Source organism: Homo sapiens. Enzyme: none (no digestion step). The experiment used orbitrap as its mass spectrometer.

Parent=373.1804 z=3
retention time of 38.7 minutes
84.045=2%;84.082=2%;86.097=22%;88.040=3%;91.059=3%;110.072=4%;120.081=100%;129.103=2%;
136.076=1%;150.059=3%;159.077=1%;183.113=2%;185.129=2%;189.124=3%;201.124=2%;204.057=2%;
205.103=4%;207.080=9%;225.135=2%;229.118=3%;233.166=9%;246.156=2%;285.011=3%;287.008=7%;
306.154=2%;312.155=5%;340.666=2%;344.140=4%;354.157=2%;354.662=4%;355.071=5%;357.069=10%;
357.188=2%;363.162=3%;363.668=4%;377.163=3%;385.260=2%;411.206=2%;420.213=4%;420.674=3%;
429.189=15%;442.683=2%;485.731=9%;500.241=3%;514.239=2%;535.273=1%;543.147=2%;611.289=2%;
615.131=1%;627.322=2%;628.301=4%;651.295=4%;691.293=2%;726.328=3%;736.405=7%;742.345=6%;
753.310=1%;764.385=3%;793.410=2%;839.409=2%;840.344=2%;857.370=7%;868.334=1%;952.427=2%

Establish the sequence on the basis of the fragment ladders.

The precursor appears at m/z 373.1804 with charge 3+; its neutral mass is 1116.519 Da.

y-ion ladder, read starting at the C-terminus, from H2O plus a proton (19.018):
y1 150.059: +131.041 = M
y2 207.080: +57.021 = G
y3 344.140: +137.060 = H
y4 500.241: +156.101 = R
y5 628.301: +128.060 = Q
y6 742.345: +114.044 = N
y7 857.370: +115.025 = D
What is left from the last y ion to MH+: 260.16 = a gap that fits F + L/I (order open)

That gives {260.16}DNQRHGM; these steps do not settle the rest.

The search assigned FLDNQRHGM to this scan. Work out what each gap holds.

FL accounts for the 260.16 gap (calc. 260.152).
Total: 1116.513 Da calculated, 1116.519 Da from the precursor.

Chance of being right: 99%
Peak identities:
* 150.059 = y1
* 207.080 = y2
* 344.140 = y3
* 500.241 = y4
* 628.301 = y5
* 742.345 = y6
* 857.370 = y7
* 429.189 = y7++
* 485.731 = y8++
* 363.162 = y6-NH3++
* 840.344 = y7-NH3
* 420.674 = y7-NH3++
* 233.166 = a2
* 201.124 = int LD-CO
* 229.118 = int LD
* 514.239 = int DNQR
* 84.045 = imm Q-NH3
* 86.097 = imm L/I
* 88.040 = imm D
* 110.072 = imm H
* 120.081 = imm F